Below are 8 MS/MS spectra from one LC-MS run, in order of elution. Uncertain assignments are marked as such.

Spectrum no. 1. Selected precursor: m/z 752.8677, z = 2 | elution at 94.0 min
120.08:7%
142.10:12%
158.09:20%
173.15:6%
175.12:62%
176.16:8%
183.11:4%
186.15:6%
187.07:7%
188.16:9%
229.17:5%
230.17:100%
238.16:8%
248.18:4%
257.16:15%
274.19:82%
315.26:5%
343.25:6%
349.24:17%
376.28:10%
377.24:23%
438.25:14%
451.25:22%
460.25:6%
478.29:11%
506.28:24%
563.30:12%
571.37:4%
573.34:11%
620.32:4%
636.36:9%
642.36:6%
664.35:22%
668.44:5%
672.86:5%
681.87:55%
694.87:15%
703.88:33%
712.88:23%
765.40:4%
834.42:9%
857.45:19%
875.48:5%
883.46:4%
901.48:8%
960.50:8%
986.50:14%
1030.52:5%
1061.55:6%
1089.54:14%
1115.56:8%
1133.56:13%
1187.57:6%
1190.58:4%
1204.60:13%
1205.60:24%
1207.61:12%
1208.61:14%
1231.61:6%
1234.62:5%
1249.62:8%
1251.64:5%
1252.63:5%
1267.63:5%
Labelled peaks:
  175.12 y1+ +R
  274.19 y2+ +V
  460.25 y4+ +GE
  573.34 y5+ +L
  377.24 b1+ +(+229.16)-F
  506.28 b2+ +E
  563.30 b3+ +G
  664.35 b4+ +T
  765.40 b5+ +T
  158.09 y1-NH3+
  257.16 y2-NH3+
  642.36 y6-H3PO4+
  901.48 y9-H3PO4+
  1030.52 y10-H3PO4+
  834.42 b6-H3PO4+
  1133.56 b9-H3PO4+
  349.24 a1+
  478.29 a2+
  636.36 a4+
  703.88 parent-H3PO4++
  187.07 internal EG
  120.08 imm. F
  230.17 cleaved tag
Peptide candidates:
* (+229.16)-FEGTTS(+79.97)LGEVR [98%]
Mods: a TMT 6/10/11-plex tag on the N-terminus and phosphorylation on S6
Monoisotopic mass: 1503.7173 Da
Backbone bonds with an ion: 9 of 10

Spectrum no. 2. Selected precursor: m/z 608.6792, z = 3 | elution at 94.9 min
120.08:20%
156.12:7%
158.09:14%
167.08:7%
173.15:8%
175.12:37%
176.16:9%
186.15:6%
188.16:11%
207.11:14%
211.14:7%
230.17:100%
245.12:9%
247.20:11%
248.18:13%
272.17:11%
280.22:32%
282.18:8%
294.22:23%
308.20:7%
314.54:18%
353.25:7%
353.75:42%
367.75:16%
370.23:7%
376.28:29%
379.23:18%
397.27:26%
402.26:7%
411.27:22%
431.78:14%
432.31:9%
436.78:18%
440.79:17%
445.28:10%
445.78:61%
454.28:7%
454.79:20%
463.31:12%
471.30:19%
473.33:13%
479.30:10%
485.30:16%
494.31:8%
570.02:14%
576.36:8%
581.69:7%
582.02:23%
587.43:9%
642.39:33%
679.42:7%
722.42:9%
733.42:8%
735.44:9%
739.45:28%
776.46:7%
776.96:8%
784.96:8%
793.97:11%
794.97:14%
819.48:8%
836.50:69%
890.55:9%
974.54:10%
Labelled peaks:
  175.12 y1+ +R
  642.39 y6+
  739.45 y7+ +P
  370.23 y7++
  836.50 y8+ +P
  587.43 b1+ +(+229.16)-K(+229.16)
  294.22 b1++
  367.75 b2++ +F
  411.27 b3++ +S
  158.09 y1-NH3+
  245.12 y2-NH3+
  722.42 y7-NH3+
  819.48 y8-NH3+
  402.26 b3-H2O++
  890.55 b4-H3PO4+
  445.78 b4-H3PO4++
  494.31 b5-H3PO4++
  776.46 b11-H3PO4++
  282.18 internal PLA
  308.20 internal PPL
  379.23 internal PPLA
  120.08 imm. F
  230.17 cleaved tag
  776.96 b11-H3PO4++ isotope
Peptide candidates:
* (+229.16)-K(+229.16)FSS(+79.97)PPPLAVSR [85%]
* (+229.16)-K(+229.16)FS(+79.97)SPPPLAVSR [15%]
The fragments leave the site open.
Mods: a TMT 6/10/11-plex tag on the N-terminus, a TMT 6/10/11-plex tag on K1 and phosphorylation on S4
Monoisotopic mass: 1823.0112 Da
Backbone bonds with an ion: 7 of 11

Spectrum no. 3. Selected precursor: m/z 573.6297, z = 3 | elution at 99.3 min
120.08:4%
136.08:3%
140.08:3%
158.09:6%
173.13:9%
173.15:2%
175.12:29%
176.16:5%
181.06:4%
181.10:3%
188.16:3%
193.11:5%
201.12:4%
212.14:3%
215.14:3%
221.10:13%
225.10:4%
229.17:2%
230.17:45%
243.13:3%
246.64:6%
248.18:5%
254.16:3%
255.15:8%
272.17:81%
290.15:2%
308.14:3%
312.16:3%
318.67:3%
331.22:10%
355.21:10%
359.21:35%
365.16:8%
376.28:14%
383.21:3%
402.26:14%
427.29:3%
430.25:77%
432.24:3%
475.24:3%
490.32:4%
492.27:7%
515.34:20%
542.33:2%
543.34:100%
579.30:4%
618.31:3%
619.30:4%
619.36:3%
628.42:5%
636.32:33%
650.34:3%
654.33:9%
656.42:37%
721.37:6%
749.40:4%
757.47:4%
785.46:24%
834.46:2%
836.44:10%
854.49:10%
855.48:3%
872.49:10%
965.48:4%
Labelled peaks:
  175.12 y1+ +R
  272.17 y2+ +P
  359.21 b1+ +(+229.16)-E
  430.25 b2+ +A
  543.34 b3+ +L
  656.42 b4+ +L
  785.46 b5+ +E
  872.49 b6+ +S
  158.09 y1-NH3+
  254.16 y2-H2O+
  255.15 y2-NH3+
  355.21 y3-H3PO4+
  492.27 y4-H3PO4+
  246.64 y4-H3PO4++
  579.30 y5-H3PO4+
  290.15 y5-H3PO4++
  636.32 y6-H3PO4+
  318.67 y6-H3PO4++
  749.40 y7-H3PO4+
  836.44 y8-H3PO4+
  965.48 y9-H3PO4+
  854.49 b6-H2O+
  331.22 a1+
  402.26 a2+
  515.34 a3+
  628.42 a4+
  757.47 a5+
  173.13 internal SL-CO
  201.12 internal SL
  215.14 internal LE-CO
  225.10 internal SH
  243.13 internal LE
  230.17 cleaved tag
Peptide candidates:
* (+229.16)-EALLESLGSHT(+79.97)PR [99%]
Mods: a TMT 6/10/11-plex tag on the N-terminus and phosphorylation on T11
Monoisotopic mass: 1717.8603 Da
Backbone bonds with an ion: 8 of 12

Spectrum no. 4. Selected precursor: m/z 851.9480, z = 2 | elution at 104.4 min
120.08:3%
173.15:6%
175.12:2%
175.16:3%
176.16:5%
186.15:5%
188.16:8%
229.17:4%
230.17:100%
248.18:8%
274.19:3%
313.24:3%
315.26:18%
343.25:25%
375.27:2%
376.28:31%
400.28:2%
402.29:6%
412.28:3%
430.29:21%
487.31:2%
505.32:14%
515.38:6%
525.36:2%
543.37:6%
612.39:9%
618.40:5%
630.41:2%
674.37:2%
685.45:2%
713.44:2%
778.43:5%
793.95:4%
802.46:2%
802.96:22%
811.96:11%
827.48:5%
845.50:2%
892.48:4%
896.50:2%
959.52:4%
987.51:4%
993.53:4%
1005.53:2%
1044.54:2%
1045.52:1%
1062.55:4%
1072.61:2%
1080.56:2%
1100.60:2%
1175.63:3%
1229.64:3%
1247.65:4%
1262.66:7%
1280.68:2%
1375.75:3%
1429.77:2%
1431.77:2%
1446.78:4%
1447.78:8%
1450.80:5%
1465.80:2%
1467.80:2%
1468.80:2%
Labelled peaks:
  376.28 y1+ +K(+229.16)
  505.32 y2+ +E
  618.40 y3+ +I
  778.43 y4+ +C(+57.02)
  892.48 y5+ +N
  993.53 y6+ +T
  343.25 b1+ +(+229.16)-L
  430.29 b2+ +S
  543.37 b3+ +L
  487.31 y2-H2O+
  1062.55 y7-H3PO4+
  1175.63 y8-H3PO4+
  1262.66 y9-H3PO4+
  412.28 b2-H2O+
  525.36 b3-H2O+
  612.39 b4-H3PO4+
  713.44 b5-H3PO4+
  827.48 b6-H3PO4+
  987.51 b7-H3PO4+
  1100.60 b8-H3PO4+
  1229.64 b9-H3PO4+
  315.26 a1+
  402.29 a2+
  515.38 a3+
  802.96 parent-H3PO4++
  230.17 cleaved tag
Peptide candidates:
* (+229.16)-LSLS(+79.97)TNC(+57.02)IEK(+229.16) [80%]
* (+229.16)-LSLST(+79.97)NC(+57.02)IEK(+229.16) [15%]
The fragments leave the site open.

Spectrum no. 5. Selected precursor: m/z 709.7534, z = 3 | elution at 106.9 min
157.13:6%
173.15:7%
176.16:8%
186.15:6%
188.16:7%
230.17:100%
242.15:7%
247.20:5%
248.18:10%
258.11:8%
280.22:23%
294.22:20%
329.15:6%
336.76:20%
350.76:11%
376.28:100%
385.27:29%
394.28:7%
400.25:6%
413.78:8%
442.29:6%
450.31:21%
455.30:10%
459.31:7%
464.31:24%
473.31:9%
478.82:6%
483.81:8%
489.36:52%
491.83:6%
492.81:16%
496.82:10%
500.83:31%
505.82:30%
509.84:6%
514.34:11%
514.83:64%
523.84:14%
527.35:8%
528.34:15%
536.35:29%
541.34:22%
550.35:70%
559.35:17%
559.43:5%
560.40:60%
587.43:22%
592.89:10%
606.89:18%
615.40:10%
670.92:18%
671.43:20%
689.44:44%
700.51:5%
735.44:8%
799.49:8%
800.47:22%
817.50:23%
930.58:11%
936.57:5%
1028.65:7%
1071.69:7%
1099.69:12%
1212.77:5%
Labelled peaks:
  376.28 y1+ +K(+229.16)
  489.36 y2+ +L
  560.40 y3+ +A
  689.44 y4+ +E
  817.50 y5+ +Q
  930.58 y6+ +L
  587.43 b1+ +(+229.16)-K(+229.16)
  294.22 b1++
  700.51 b2+ +I
  350.76 b2++
  671.43 y4-H2O+
  799.49 y5-H2O+
  800.47 y5-NH3+
  400.25 y5-H2O++
  385.27 b3-H3PO4++
  413.78 b4-H3PO4++
  464.31 b5-H3PO4++
  1028.65 b6-H3PO4+
  514.83 b6-H3PO4++
  1099.69 b7-H3PO4+
  550.35 b7-H3PO4++
  1212.77 b8-H3PO4+
  606.89 b8-H3PO4++
  670.92 b9-H3PO4++
  735.44 b10-H3PO4++
  559.43 a1+
  242.15 internal LQ
  258.11 internal QE
  329.15 internal QEA
  230.17 cleaved tag
Peptide candidates:
* (+229.16)-K(+229.16)IS(+79.97)GTTALQEALK(+229.16) [85%]
* (+229.16)-K(+229.16)ISGT(+79.97)TALQEALK(+229.16) [5%]
* (+229.16)-K(+229.16)ISGTT(+79.97)ALQEALK(+229.16) [5%]
The fragments leave the site open.
Mods: a TMT 6/10/11-plex tag on the N-terminus, a TMT 6/10/11-plex tag on K1, phosphorylation on S3 and a TMT 6/10/11-plex tag on K13
Monoisotopic mass: 2126.2321 Da
Backbone bonds with an ion: 8 of 12

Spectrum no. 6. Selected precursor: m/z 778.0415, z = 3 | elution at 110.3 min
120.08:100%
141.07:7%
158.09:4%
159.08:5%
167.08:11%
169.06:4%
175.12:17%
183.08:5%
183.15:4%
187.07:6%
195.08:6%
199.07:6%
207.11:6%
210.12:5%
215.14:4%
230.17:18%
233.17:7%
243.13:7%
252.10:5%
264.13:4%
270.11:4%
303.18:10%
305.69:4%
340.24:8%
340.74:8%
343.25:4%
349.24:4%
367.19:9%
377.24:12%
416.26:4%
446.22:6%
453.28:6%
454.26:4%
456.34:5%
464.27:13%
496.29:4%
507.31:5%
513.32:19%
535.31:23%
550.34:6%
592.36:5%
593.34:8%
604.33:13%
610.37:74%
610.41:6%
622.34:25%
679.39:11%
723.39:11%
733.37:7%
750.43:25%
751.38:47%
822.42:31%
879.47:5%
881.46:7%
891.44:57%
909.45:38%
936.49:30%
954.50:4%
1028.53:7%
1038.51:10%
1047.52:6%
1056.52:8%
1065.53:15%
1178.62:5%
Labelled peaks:
  175.12 y1+ +R
  303.18 y3+ +GA
  416.26 y4+ +L
  513.32 y5+ +P
  610.37 y6+ +P
  305.69 y6++
  377.24 b1+ +(+229.16)-F
  464.27 b2+ +S
  535.31 b3+ +A
  622.34 b4+ +S
  751.38 b5+ +E
  822.42 b6+ +A
  909.45 b7+ +S
  1056.52 b8+ +F
  158.09 y1-NH3+
  496.29 y5-NH3+
  593.34 y6-NH3+
  679.39 y7-H3PO4+
  750.43 y8-H3PO4+
  879.47 y9-H3PO4+
  936.49 y10-H3PO4+
  1065.53 y11-H3PO4+
  1178.62 y12-H3PO4+
  604.33 b4-H2O+
  733.37 b5-H2O+
  891.44 b7-H2O+
  1038.51 b8-H2O+
  349.24 a1+
  507.31 a3+
  723.39 a5+
  881.46 a7+
  1028.53 a8+
  141.07 internal SA-H2O
  159.08 internal SA
  169.06 internal EG-H2O
  187.07 internal EG
  215.14 internal LE-CO
  243.13 internal LE
  120.08 imm. F
  230.17 cleaved tag
Peptide candidates:
* (+229.16)-FSASEASFLEGEAS(+79.97)PPLGAR [99%]
Mods: a TMT 6/10/11-plex tag on the N-terminus and phosphorylation on S14
Monoisotopic mass: 2331.0987 Da
Backbone bonds with an ion: 13 of 19

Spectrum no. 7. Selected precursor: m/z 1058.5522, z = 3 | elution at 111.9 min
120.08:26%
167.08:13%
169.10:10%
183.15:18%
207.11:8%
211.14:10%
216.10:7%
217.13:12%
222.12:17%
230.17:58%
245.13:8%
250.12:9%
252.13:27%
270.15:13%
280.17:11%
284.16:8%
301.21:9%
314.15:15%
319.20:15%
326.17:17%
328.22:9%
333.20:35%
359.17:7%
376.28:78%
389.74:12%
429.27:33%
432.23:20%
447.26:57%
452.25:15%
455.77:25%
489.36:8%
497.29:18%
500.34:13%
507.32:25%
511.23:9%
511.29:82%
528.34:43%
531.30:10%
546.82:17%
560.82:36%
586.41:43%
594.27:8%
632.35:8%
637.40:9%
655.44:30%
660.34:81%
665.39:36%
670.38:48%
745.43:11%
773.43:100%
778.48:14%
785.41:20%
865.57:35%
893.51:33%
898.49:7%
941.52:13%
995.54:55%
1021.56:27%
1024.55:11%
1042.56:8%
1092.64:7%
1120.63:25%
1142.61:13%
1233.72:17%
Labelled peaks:
  376.28 y1+ +K(+229.16)
  507.32 y2+ +M
  670.38 y3+ +Y
  785.41 y4+ +D
  898.49 y5+ +L
  995.54 y6+ +P
  1142.61 y7+ +F
  301.21 b1+ +(+229.16)-A
  429.27 b2+ +Q
  528.34 b3+ +V
  665.39 b4+ +H
  333.20 b4++
  778.48 b5+ +L
  389.74 b5++
  893.51 b6+ +D
  447.26 b6++
  1021.56 b7+ +Q
  511.29 b7++
  1120.63 b8+ +V
  560.82 b8++
  1233.72 b9+ +I
  500.34 a3+
  637.40 a4+
  1092.64 a8+
  183.15 internal PL-CO
  211.14 internal PL
  216.10 internal NT
  217.13 internal PF-CO
  245.13 internal PF
  326.17 internal PLD
  359.17 internal PFN
  120.08 imm. F
  230.17 cleaved tag
Peptide candidates:
* (+229.16)-AQVHLDQVITS(+79.97)PFNTAFPLDYMK(+229.16) [70%]
* (+229.16)-AQVHLDQVITSPFNT(+79.97)AFPLDYMK(+229.16) [10%]
* (+229.16)-AQVHLDQVIT(+79.97)SPFNTAFPLDYMK(+229.16) [10%]
The fragments leave the site open.

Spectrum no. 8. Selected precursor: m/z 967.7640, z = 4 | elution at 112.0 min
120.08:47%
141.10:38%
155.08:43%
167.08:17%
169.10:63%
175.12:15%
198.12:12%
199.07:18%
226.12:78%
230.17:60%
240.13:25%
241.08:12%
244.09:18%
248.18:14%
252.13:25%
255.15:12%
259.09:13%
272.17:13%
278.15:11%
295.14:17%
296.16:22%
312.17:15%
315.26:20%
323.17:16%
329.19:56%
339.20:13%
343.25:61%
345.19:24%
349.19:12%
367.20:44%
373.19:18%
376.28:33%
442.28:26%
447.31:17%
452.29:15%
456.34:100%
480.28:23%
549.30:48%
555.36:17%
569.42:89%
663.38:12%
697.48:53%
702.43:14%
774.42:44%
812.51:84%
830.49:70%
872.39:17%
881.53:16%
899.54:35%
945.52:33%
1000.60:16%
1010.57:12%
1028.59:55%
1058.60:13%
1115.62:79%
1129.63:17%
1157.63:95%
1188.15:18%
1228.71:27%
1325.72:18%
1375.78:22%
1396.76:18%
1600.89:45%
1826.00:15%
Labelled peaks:
  175.12 y1+ +R
  272.17 y2+ +P
  329.19 y3+ +G
  442.28 y4+ +L
  555.36 y5+ +L
  702.43 y6+ +F
  830.49 y7+ +Q
  945.52 y8+ +D
  1058.60 y9+ +L
  1115.62 y10+ +G
  1228.71 y11+ +L
  1375.78 y12+ +F
  1600.89 y15+ +PGA
  1826.00 y17+ +PQ
  343.25 b1+ +(+229.16)-L
  456.34 b2+ +L
  569.42 b3+ +L
  697.48 b4+ +Q
  812.51 b5+ +D
  899.54 b6+ +S
  1028.59 b7+ +E
  1157.63 b8+ +E
  1325.72 b10+ +PA
  1396.76 b11+ +A
  255.15 y2-NH3+
  312.17 y3-NH3+
  881.53 b6-H2O+
  1010.57 b7-H2O+
  315.26 a1+
  1129.63 a8+
  141.10 internal PA-CO
  155.08 internal PG
  169.10 internal PA
  198.12 internal PQ-CO
  226.12 internal PQ
  240.13 internal PAA
  241.08 internal EE-H2O
  244.09 internal QD
  259.09 internal EE
  278.15 internal PPT-H2O
  296.16 internal PPT
  323.17 internal PQP
  367.20 internal APPT
  373.19 internal PGAF
  480.28 internal PPTAI
  120.08 imm. F
  230.17 cleaved tag
Peptide candidates:
* (+229.16)-LLLQDSEEPAAPPTAIS(+79.97)PQPGAFLGLDQFLLGPR [85%]
* (+229.16)-LLLQDSEEPAAPPT(+79.97)AISPQPGAFLGLDQFLLGPR [15%]
The fragments leave the site open.
Mods: a TMT 6/10/11-plex tag on the N-terminus and phosphorylation on S17
Monoisotopic mass: 3867.0062 Da
Backbone bonds with an ion: 24 of 33

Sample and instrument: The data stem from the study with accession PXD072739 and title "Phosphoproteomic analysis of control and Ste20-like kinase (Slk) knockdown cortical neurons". Sampled organism(s): Mus musculus. The study asks which phosphorylation sites in mouse cortical neurons depend on the kinase SLK. Cultured neurons were transduced with control or shRNA against Slk lentivirus (5 replicates each), TMT10plex-labelled, combined, phospho-enriched and fractionated, so each run holds all conditions mixed. Sample conditions: material: cultured cortical neurons; time: 14-15 days in vitro; medium: Basal Medium Eagle with B-27, FBS, glucose, L-glutamine; extract: phosphopeptide enrichment; mixed conditions: control vector (channels 126-128C) and Slk knockdown shRNA (channels 129N-131). enzyme=trypsin. Spectra from Q Exactive, fragmentation method HCD.